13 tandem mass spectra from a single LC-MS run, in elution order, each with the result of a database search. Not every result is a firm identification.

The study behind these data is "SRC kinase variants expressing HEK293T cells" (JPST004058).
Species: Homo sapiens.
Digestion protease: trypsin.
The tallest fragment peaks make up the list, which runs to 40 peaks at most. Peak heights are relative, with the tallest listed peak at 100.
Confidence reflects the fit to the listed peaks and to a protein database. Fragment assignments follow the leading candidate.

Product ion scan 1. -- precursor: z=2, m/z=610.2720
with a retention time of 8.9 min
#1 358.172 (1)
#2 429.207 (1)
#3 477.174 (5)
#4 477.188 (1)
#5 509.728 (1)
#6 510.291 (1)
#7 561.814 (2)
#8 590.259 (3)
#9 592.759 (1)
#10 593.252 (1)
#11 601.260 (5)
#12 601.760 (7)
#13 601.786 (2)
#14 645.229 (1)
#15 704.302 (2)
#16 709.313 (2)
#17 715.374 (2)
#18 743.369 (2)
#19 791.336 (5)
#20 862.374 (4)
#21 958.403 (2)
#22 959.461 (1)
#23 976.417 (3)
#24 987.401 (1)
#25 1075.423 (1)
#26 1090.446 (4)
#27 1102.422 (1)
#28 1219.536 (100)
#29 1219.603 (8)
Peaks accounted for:
477.17  y3 +Y(+79.97)SK
590.26  y4 +I
704.30  y5 +N
791.34  y6 +S
862.37  y7 +A
976.42  y8 +N
358.17  b3 +KDN
429.21  b4 +A
743.37  b7 +SNI
958.40  y8-H2O
715.37  a7
601.26  precursor-H2O^2+
601.76  precursor-NH3^2+
1219.54  precursor
Best candidate: KDNASNIY(+79.97)SK
Estimated confidence: 98%
Other candidates: nothing close
Formula: C48H79N14O21P | Matched intensity: 83% | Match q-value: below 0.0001 | Protein's organism: Homo sapiens

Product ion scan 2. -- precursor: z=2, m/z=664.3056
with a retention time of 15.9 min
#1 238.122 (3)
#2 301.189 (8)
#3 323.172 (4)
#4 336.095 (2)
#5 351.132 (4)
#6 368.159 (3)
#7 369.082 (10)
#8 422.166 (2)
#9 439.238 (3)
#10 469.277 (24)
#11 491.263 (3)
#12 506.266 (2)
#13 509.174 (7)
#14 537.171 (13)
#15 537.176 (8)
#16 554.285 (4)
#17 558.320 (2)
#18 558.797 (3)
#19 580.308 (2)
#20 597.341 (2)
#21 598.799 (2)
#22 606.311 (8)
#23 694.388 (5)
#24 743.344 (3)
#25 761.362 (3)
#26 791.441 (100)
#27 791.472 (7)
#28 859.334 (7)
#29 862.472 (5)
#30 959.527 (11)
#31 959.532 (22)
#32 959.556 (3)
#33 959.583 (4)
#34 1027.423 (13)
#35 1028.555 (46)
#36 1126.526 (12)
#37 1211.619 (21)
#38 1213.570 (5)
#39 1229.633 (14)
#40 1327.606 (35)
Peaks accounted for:
301.19  y3 +PGK
469.28  y5 +PA
597.34  y6 +Q
694.39  y7 +P
791.44  y8 +P
862.47  y9 +A
959.53  y10 +P
1126.53  y11 +S(+79.97)
1213.57  y12 +S
369.08  b3 +NSS(+79.97)
537.17  b5 +PA
859.33  b8 +PPQ
1027.42  b10 +PA
580.31  y6-NH3
1028.56  y11-H3PO4
368.16  b4-H3PO4
761.36  b8-H3PO4
509.17  a5
1327.61  precursor
323.17  int(PPQ)
336.10  int(S(+79.97)PA)
491.26  int(PAPPQ)
Best candidate: NSS(+79.97)PAPPQPAPGK
Estimated confidence: 95%
Other candidates: nothing close
Formula: C54H87N16O21P | Matched intensity: 76% | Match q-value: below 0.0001 | Protein's organism: Homo sapiens

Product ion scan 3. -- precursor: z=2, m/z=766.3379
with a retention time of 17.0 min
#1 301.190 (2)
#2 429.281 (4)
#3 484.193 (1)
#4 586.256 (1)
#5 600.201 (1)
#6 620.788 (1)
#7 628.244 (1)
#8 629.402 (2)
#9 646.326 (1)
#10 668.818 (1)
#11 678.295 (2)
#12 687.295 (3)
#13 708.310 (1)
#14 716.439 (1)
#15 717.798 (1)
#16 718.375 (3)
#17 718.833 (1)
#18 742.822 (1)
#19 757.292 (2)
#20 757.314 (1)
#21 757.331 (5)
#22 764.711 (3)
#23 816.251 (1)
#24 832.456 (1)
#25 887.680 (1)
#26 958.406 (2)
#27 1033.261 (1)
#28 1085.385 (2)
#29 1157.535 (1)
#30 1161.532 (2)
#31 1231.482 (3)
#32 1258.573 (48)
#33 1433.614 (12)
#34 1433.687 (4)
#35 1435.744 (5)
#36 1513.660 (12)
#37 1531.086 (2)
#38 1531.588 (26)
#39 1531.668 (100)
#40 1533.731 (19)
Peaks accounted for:
301.19  y3 +PGK
429.28  y4 +K
629.40  y6 +SL
716.44  y7 +S
1161.53  y10 +SY(+79.97)D
1258.57  y11 +P
687.30  y12^2+ +D
816.25  b7
1231.48  b11
620.79  y11-H2O^2+
678.30  y12-H2O^2+
1085.39  b10-H2O
757.33  precursor-H2O^2+
1531.67  precursor
Best candidate: GTDPSY(+79.97)DSSLKPGK
Estimated confidence: 99%
Other candidates: nothing close
Formula: C62H99N16O27P | Matched intensity: 62% | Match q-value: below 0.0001 | Protein's organism: Homo sapiens

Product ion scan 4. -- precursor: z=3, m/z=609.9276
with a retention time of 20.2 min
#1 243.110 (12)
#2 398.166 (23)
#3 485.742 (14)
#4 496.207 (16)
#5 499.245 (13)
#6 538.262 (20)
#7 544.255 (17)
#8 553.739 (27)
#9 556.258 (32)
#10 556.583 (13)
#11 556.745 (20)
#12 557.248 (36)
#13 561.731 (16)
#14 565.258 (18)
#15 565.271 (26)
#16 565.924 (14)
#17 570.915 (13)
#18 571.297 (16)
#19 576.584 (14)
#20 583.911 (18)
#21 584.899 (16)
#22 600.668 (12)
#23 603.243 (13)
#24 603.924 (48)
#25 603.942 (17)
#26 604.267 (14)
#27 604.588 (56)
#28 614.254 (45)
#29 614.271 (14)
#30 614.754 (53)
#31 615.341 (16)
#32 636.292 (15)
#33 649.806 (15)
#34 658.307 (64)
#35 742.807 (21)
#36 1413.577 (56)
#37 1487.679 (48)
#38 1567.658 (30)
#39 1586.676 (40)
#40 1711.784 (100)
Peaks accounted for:
556.75  y9^2+
614.25  y10^2+ +D
1413.58  y11 +W
742.81  y12^2+ +A
243.11  b2 +QN
565.27  y10-H3PO4^2+
658.31  y11-H3PO4^2+
1487.68  y13-H3PO4
1567.66  y13-H2O
398.17  b4-NH3
603.92  precursor-H2O^3+
614.75  y10^2+ M+1
Best candidate: QNTAWDTETS(+79.97)PRGER
Estimated confidence: 60%
Other candidates: QNTAWDTET(+79.97)SPRGER, 15%; QNTAWDT(+79.97)ETSPRGER, 15%
Protein's organism: Homo sapiens

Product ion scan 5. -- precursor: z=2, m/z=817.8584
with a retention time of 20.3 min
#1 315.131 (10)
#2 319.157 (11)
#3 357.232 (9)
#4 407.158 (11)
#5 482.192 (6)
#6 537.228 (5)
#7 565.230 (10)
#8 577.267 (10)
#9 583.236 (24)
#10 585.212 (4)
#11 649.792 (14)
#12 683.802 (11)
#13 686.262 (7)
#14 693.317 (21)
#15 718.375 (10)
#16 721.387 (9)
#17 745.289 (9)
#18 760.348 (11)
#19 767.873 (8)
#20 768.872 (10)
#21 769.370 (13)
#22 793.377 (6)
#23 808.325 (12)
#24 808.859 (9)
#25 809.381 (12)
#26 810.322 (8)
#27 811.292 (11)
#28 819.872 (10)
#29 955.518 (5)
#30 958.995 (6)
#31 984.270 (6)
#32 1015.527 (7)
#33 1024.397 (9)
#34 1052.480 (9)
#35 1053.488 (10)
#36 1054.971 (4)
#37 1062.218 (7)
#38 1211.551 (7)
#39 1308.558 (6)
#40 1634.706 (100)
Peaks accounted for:
1052.48  y10
577.27  y11^2+ +T
482.19  b5
583.24  b6 +T
357.23  y3-H2O
683.80  y14-H2O^2+
407.16  b4-H2O
565.23  b6-H2O
768.87  precursor-H3PO4^2+
808.86  precursor-H2O^2+
1634.71  precursor
769.37  precursor-H3PO4^2+ M+1
1053.49  y10 M+1
Best candidate: YSSSGTPSSAS(+79.97)PALSR
Estimated confidence: 35%
Other candidates: YSSSGTPSSASPALS(+79.97)R, 15%; YSSSGTPSS(+79.97)ASPALSR, 5%

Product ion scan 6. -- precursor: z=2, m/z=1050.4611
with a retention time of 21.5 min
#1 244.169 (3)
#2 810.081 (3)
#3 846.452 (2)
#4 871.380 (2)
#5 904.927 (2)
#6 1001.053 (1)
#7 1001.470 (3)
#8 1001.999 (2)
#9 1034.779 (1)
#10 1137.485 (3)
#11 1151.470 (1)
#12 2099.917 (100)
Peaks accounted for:
244.17  y2 +PK
846.45  y8
871.38  b8
1001.47  precursor-H3PO4^2+
2099.92  precursor
Best candidate: KANDEANQS(+79.97)DTSVSLSEPK
Estimated confidence: 35%
Other candidates: KANDEANQSDT(+79.97)SVSLSEPK, 15%

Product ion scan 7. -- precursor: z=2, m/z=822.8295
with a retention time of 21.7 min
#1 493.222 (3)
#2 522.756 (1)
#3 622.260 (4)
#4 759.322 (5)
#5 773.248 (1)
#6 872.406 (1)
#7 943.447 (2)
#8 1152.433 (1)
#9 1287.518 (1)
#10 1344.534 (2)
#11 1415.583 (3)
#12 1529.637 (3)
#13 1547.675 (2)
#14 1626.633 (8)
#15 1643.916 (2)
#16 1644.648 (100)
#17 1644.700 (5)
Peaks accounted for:
493.22  y4
622.26  y5 +E
759.32  y6 +H
872.41  y7 +L
943.45  y8 +A
522.76  y9^2+ +T
1287.52  y10 +Y(+79.97)
1344.53  y11 +G
1415.58  y12 +A
1529.64  y13 +N
773.25  b7
1152.43  b10 +LHE
1644.65  precursor
Best candidate: DNAGY(+79.97)TALHEAC(+57.02)SR
Estimated confidence: 98%
Other candidates: nothing close
Formula: C63H98N21O27PS | Matched intensity: 89% | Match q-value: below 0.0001 | Protein's organism: Homo sapiens

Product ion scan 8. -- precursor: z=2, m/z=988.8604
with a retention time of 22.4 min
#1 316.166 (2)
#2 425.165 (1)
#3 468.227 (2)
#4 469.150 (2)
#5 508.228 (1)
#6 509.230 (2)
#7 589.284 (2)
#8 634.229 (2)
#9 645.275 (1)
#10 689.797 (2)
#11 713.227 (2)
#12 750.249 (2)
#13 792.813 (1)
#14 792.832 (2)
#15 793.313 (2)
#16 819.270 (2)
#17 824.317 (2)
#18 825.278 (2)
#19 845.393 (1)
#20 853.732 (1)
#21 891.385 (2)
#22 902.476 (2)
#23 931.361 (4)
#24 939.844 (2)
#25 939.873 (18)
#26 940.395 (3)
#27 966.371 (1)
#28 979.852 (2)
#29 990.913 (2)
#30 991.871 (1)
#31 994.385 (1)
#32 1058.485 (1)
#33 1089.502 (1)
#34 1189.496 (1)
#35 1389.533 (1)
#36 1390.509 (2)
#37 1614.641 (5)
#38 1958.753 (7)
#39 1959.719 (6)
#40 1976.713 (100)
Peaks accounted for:
508.23  y4
645.28  y5 +H
845.39  y7 +SL
931.36  y15^2+
634.23  b5
994.39  y8-H2O
939.87  precursor-H3PO4^2+
979.85  precursor-H2O^2+
Best candidate: DLT(+79.97)HSDSES(+79.97)SLHMSDR
Estimated confidence: 30%
Other candidates: DLTHS(+79.97)DSES(+79.97)SLHMSDR, 30%; DLTHS(+79.97)DS(+79.97)ESSLHMSDR, 5%; DLT(+79.97)HSDS(+79.97)ESSLHMSDR, 5%

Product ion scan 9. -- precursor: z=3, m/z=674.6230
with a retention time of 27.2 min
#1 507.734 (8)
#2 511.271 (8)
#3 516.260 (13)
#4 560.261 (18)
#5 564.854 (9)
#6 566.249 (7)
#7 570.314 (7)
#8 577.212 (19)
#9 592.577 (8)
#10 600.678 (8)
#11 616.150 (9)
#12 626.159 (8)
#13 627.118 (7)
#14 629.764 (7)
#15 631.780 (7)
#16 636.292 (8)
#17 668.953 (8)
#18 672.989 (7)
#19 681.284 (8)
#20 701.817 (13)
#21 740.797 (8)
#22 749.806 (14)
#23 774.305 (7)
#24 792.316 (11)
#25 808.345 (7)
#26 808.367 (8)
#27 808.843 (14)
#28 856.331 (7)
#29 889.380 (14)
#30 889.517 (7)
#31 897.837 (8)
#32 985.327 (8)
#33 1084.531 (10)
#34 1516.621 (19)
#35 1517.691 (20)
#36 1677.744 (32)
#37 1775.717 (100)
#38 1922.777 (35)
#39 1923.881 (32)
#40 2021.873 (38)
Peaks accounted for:
507.73  y8^2+
629.76  y10^2+ +ED
1516.62  y12 +EE
808.35  y13^2+ +V
1775.72  y14 +C(+57.02)
592.58  y14^3+
1922.78  y15 +F
516.26  y9-H3PO4^2+
749.81  y12-H2O^2+
1517.69  y13-H3PO4
1677.74  y14-H3PO4
668.95  precursor-NH3^3+
Best candidate: VFC(+57.02)VEEEDSESS(+79.97)LQKR
Estimated confidence: 35%
Other candidates: VFC(+57.02)VEEEDSES(+79.97)SLQKR, 25%; VFC(+57.02)VEEEDS(+79.97)ESSLQKR, 25%
Protein's organism: Homo sapiens

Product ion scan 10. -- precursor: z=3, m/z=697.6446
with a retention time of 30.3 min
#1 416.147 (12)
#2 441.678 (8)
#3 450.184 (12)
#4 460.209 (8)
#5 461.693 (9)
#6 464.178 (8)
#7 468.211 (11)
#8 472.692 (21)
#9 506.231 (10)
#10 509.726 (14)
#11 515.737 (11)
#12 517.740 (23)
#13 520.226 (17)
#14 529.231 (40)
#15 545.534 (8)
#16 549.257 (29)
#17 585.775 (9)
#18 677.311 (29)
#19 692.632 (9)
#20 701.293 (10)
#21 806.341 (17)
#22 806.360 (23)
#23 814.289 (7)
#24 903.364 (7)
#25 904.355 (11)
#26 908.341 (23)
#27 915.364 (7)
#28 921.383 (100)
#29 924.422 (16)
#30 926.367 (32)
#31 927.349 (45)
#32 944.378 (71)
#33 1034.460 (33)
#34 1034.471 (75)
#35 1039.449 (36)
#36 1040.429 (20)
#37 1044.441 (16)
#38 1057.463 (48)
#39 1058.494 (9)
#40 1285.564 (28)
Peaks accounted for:
549.26  y5
677.31  y6 +Q
806.36  y7 +E
921.38  y8 +D
1034.46  y9 +L
517.74  y9^2+
924.42  y15^2+
416.15  b6^2+
944.38  b7 +L
472.69  b7^2+
1057.46  b8 +I
529.23  b8^2+
585.78  b9^2+ +L
1285.56  b10 +D
460.21  y4-H2O
903.36  y8-H2O
904.36  y8-NH3
926.37  b7-H2O
927.35  b7-NH3
464.18  b7-NH3^2+
1039.45  b8-H2O
1040.43  b8-NH3
520.23  b8-H2O^2+
Best candidate: QDTKY(+79.97)DLILDEQAEDSK
Estimated confidence: 99%
Other candidates: nothing close
Formula: C85H136N21O38P | Matched intensity: 72% | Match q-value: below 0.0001 | Protein's organism: Homo sapiens

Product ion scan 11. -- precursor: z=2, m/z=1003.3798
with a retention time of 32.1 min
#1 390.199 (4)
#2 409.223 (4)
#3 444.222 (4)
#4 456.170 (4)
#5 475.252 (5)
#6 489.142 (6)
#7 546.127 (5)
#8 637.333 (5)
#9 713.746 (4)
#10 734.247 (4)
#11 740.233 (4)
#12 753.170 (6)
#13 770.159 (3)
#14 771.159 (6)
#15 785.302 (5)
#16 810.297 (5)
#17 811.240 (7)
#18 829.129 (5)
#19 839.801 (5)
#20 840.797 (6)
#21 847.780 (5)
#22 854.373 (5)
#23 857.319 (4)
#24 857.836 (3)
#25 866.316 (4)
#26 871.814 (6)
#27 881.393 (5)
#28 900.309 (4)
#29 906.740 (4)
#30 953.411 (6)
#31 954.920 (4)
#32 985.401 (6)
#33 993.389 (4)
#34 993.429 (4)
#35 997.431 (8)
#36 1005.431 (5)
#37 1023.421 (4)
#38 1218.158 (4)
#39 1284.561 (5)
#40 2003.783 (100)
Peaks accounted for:
409.22  y3 +SFR
637.33  y5 +EV
881.39  y7 +ED
811.24  b6
Best candidate: AMYDY(+79.97)SAQDEDEVSFR
Estimated confidence: 60%
Other candidates: AMY(+79.97)DYSAQDEDEVSFR, 15%; AMYDYS(+79.97)AQDEDEVSFR, 15%
Protein's organism: Homo sapiens

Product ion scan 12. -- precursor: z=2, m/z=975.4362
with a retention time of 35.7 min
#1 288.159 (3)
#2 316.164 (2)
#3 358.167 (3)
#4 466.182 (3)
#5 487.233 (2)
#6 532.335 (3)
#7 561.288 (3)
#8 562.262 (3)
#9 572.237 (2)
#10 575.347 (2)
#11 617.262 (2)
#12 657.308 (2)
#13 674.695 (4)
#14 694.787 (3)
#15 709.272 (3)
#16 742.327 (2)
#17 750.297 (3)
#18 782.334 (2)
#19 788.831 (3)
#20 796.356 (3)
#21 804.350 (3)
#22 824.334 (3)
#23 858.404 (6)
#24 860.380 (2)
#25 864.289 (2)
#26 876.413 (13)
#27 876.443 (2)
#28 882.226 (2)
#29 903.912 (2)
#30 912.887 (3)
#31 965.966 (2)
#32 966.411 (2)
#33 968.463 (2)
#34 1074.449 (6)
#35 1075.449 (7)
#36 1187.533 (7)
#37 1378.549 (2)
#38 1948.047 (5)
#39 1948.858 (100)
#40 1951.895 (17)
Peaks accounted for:
1074.45  y8
1187.53  y9 +L
876.41  b9
858.40  b9-H2O
966.41  precursor-H2O^2+
1075.45  y8 M+1
Best candidate: MTGGVTSELPETEYS(+79.97)LR
Estimated confidence: 25%
Other candidates: MTGGVTSELPETEY(+79.97)SLR, 20%; MTGGVTSELPET(+79.97)EYSLR, 15%

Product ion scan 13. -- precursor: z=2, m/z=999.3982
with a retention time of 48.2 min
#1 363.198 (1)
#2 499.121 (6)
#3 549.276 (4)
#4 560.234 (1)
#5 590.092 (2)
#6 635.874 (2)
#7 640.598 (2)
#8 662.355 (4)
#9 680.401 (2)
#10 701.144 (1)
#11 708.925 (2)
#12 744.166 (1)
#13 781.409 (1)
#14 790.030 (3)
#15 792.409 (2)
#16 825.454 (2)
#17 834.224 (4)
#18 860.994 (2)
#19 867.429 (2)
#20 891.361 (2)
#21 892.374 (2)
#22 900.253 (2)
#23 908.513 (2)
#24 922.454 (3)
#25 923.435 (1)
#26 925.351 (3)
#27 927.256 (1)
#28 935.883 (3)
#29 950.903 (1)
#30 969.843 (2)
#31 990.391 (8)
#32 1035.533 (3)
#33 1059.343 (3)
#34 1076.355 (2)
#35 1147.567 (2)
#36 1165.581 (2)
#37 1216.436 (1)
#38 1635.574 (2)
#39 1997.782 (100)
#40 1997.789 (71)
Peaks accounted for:
363.20  y3 +STR
549.28  y4 +W
662.36  y5 +L
922.45  y7 +ME
1035.53  y8 +I
891.36  y14^2+
834.22  b7
1076.36  b9 +EI
1635.57  b13
1147.57  y9-NH3
499.12  b4-H2O
990.39  precursor-H2O^2+
1997.79  precursor
Best candidate: ESGY(+79.97)SDDEIMELWSTR
Estimated confidence: 90%
Other candidates: nothing close
Formula: C81H121N20O35PS | Matched intensity: 43% | Protein's organism: Homo sapiens